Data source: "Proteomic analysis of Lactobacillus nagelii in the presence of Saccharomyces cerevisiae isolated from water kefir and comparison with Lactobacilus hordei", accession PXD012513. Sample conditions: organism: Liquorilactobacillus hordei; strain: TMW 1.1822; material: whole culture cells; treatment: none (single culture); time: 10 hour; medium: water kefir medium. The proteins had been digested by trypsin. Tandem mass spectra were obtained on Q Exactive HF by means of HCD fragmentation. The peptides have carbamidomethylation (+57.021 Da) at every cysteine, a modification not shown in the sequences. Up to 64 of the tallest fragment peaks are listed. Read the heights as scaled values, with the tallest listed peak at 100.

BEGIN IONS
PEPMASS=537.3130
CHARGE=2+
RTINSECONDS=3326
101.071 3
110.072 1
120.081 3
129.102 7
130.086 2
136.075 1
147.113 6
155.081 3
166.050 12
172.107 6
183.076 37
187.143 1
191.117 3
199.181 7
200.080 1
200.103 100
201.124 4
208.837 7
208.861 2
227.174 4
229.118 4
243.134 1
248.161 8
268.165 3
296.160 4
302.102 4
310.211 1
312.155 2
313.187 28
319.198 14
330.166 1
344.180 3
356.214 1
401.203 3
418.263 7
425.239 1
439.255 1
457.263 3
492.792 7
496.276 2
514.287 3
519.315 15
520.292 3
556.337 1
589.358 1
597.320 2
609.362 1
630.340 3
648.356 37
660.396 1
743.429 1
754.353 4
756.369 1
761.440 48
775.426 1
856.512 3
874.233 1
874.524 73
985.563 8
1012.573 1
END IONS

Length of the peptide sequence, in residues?
10 residues.

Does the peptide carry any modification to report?
The answer is no.

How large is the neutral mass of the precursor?
1072.611 Da, found by subtracting 1.00728 from the m/z and multiplying the difference by 2.

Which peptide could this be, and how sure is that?
AQLIETVATK
Confidence: 99%

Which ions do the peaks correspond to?
101.071 → imm Q
129.102 → y1-H2O
130.086 → y1-NH3
147.113 → y1
172.107 → a2
183.076 → b2-NH3
199.181 → internal-LI-CO
200.103 → b2
201.124 → internal-TV
227.174 → internal-LI
243.134 → internal-IE
248.161 → y2
296.160 → b3-NH3
312.155 → internal-ETV-H2O
313.187 → b3
319.198 → y3
330.166 → internal-ETV
344.180 → internal-IET
401.203 → internal-ETVA
418.263 → y4
457.263 → internal-LIET
492.792 → y9-H2O 2+
519.315 → y5
630.340 → y6-H2O
648.356 → y6
743.429 → y7-H2O
761.440 → y7
856.512 → y8-H2O
874.524 → y8
985.563 → y9-NH3